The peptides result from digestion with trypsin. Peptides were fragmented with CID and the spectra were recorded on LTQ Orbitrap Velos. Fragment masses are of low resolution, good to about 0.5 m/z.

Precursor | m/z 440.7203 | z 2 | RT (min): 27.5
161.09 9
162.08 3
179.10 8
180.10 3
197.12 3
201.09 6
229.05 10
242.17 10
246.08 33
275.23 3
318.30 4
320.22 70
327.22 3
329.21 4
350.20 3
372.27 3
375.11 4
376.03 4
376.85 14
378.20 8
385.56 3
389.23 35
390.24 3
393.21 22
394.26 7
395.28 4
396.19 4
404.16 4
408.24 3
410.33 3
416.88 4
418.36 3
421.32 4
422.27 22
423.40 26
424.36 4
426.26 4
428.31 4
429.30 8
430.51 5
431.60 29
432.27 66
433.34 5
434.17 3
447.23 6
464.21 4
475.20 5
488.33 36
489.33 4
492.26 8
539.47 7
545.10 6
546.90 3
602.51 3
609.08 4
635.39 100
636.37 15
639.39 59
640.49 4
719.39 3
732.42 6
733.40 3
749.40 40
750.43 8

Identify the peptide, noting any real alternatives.
- MNFVNQK 99%

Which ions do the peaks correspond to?
b2-NH3 229.05
b2 246.08
y2 275.23
y3 389.23
y3 M+1 390.24
b3 393.21
b3 M+1 394.26
precursor-H2O²⁺ 431.60
b4-NH3 475.20
y4 488.33
y4 M+1 489.33
b4 492.26
y5 635.39
y5 M+1 636.37
y6-NH3 732.42
y6-NH3 M+1 733.40
y6 749.40
y6 M+1 750.43

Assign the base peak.
m/z 635.39 is identified as y5, representing the last 5 residues (FVNQK), charge 1+.

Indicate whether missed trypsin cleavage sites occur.
No missed sites.